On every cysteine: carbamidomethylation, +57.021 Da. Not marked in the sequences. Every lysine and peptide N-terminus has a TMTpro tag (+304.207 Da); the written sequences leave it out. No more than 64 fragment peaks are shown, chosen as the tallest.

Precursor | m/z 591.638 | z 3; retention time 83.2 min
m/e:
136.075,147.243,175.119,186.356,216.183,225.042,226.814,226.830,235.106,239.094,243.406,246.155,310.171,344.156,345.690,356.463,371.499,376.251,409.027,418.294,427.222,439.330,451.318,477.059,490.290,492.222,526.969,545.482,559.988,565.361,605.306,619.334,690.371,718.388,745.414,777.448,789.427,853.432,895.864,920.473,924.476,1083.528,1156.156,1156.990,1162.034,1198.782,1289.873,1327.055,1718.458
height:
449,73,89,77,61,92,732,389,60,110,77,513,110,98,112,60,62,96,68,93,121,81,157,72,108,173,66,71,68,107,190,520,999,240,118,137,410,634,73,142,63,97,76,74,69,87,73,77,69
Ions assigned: 175.119 [y1] | 246.155 [y2] | 492.222 [y4] | 605.306 [y5] | 718.388 [y6] | 789.427 [y7] | 920.473 [y8] | 1083.528 [y9] | 376.251 [b1] | 490.290 [b2] | 619.334 [b3] | 690.371 [b4] | 853.432 [b5] | 344.156 [y3-NH3] | 235.106 [AY internal] | 136.075 [immonium Y]
Match: ANEAYMALIMDAR
Confidence: 0.50
Could also be: ANEAYMALLMDAR 0.50
Mass alone cannot separate the I and L versions.
Observed mass: 1771.892 Da

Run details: Protein digestion was performed with trypsin. The spectra were recorded on Orbitrap Fusion Lumos.